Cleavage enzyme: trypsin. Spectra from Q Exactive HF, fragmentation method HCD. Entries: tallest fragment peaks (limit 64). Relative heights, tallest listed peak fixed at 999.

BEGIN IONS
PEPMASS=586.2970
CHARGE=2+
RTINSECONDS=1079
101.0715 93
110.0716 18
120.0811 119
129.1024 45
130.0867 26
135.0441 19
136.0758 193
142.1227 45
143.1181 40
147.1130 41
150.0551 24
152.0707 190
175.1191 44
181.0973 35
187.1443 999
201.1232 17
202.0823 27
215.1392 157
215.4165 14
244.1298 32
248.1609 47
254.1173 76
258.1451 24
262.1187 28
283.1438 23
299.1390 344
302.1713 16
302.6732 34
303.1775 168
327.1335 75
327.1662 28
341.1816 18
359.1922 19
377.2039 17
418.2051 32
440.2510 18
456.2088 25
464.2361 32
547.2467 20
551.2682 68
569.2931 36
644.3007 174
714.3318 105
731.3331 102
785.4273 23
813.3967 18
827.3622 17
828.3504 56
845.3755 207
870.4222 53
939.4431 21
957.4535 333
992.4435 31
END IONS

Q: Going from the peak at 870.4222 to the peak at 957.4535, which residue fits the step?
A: Gap of 87.0313 observed, consistent with residue mass 87.0320 for serine (S).

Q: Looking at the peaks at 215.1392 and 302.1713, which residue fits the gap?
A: The difference is 87.0321, which corresponds to serine (S), residue mass 87.0320.

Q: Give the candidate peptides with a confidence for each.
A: TISGVYSSETK
Est. probability: 0.99
Competing matches: n/a

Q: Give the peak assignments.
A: y1-H2O = 129.10, y1-NH3 = 130.09, imm(Y) = 136.08, y1 = 147.11, a2 = 187.14, internal IS = 201.12, b2 = 215.14, internal SGV = 244.13, y2 = 248.16, internal ISG = 258.15, b3 = 302.17, b4-H2O = 341.18, b4 = 359.19, y3 = 377.20, b5-H2O = 440.25, y4 = 464.24, y5 = 551.27, y6 = 714.33, y7 = 813.40, y8 = 870.42, y9-H2O = 939.44, y9 = 957.45

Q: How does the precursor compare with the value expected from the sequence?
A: Since the calculated m/z is 586.2957, the error works out to +2.2 ppm.

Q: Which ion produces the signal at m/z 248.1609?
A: Ion y2 is the peak at m/z 248.1609: the last 2 residues (TK), charge 1+.

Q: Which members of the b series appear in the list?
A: b2, b3 and b4.